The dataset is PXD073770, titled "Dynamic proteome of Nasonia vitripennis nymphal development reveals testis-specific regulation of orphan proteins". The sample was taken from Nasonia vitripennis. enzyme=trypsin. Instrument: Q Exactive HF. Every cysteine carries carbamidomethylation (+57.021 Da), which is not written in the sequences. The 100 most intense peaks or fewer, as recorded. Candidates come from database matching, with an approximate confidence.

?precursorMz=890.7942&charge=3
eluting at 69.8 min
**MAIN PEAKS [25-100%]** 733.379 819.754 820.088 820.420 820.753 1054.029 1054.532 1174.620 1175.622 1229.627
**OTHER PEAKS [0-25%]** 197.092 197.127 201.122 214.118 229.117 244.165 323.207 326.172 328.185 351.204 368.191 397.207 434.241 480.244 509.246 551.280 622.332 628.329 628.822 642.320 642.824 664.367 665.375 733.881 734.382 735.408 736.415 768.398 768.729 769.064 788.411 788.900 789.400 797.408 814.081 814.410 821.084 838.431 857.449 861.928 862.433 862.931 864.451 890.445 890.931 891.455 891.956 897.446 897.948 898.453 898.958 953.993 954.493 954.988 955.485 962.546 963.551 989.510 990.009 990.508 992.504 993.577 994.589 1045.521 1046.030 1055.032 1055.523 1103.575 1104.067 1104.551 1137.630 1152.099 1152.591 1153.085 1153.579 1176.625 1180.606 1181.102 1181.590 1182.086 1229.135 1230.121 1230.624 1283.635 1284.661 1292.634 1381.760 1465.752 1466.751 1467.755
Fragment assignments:
820.088 y23³⁺ 13C
820.420 y23³⁺ 13C2
819.754 y23³⁺
1174.620 y10
1175.622 y10 13C
820.753 y23³⁺ 13C3
1229.627 y23²⁺ 13C
1054.029 y19²⁺
1054.532 y19²⁺ 13C
733.379 y13²⁺
897.446 y16²⁺
897.948 y16²⁺ 13C
989.510 y18²⁺
990.009 y18²⁺ 13C
1465.752 y13
1229.135 y23²⁺
1152.591 y21²⁺ 13C
954.493 y17²⁺ 13C
214.118 b2
733.881 y13²⁺ 13C
953.993 y17²⁺
1230.121 y23²⁺ 13C2
1152.099 y21²⁺
1466.751 y13 13C
735.408 y6
1181.102 y22²⁺ 13C
990.508 y18²⁺ 13C2
1153.085 y21²⁺ 13C2
1055.032 y19²⁺ 13C2
509.246 y4
788.900 b16-NH3²⁺
898.453 y16²⁺ 13C2
351.204 int(PGPV)
551.280 int(PGPVEA)
480.244 int(PGPVE)
1180.606 y22²⁺
1176.625 y10 13C2
954.988 y17²⁺ 13C2
1230.624 y23²⁺ 13C3
962.546 y8
861.928 y15²⁺
789.400 b16-NH3²⁺ 13C
1467.755 y13 13C2
862.433 y15²⁺ 13C
1153.579 y21²⁺ 13C3
197.092 b2-NH3
622.332 y5
397.207 int(PVEA)
734.382 y13²⁺ 13C2
229.117 int(VE)
1045.521 y19-NH3²⁺
201.122 int(VE-CO)
797.408 b16²⁺
1284.661 b13-H2O
1046.030 y19-NH3²⁺ 13C
736.415 y6 13C
326.172 int(PVE)
1103.575 y20²⁺
197.127 int(PV)
963.551 y8 13C
368.191 b4
955.485 y17²⁺ 13C3
898.958 y16²⁺ 13C3
788.411 b16-H2O²⁺
862.931 y15²⁺ 13C2
Top hit: VNPGPVEAIAEQPGHPDNILIGYNR
Estimated confidence: very high
Competing matches: none found
Chemical formula: C118H184N34O37 | Bonds covered: 16 of 24 | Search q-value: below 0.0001 | Observed mass: 2669.361 Da